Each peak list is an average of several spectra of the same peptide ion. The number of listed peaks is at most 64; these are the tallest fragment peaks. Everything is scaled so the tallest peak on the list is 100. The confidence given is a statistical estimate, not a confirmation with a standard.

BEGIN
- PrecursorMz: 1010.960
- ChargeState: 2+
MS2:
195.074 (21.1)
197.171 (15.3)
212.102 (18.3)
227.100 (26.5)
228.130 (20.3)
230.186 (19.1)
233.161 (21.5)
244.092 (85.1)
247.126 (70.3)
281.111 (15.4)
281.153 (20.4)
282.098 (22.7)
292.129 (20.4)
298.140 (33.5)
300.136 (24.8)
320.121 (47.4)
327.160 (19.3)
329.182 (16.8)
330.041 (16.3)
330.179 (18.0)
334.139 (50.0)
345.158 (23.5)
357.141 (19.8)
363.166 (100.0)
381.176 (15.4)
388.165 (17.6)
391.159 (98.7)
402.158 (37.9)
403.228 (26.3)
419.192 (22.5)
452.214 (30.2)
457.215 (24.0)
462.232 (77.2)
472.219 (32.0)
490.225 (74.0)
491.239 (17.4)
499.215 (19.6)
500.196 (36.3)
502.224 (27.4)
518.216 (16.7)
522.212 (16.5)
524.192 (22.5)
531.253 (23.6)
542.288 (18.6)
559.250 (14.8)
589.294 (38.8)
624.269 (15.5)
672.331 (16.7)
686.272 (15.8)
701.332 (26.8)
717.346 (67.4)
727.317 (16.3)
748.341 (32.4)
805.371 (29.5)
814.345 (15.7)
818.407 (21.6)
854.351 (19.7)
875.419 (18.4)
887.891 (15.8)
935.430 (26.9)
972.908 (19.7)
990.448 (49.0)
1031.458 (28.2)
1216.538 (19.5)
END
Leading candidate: ADGFVVQTGDPEGPAEGFID
Estimated probability: 0.99
Peak labels:
247.13  y(2)
748.34  y(7)
805.37  y(8)
1031.46  y(10)
244.09  b(3)
391.16  b(4)
490.23  b(5)
589.29  b(6)
717.35  b(7)
818.41  b(8)
875.42  b(9)
990.45  b(10)
1216.54  b(12)
472.22  b(5)-18
363.17  a(4)
462.23  a(5)
298.14  int. PAE
320.12  int. DGF
329.18  int. VQT
334.14  int. EGF
381.18  int. PEGP
402.16  int. QTGD
403.23  int. GFVV
419.19  int. DGFV
452.21  int. PEGPA
502.22  int. PAEGF

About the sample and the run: Origin (species): Zea mays. Fragmentation method: CID.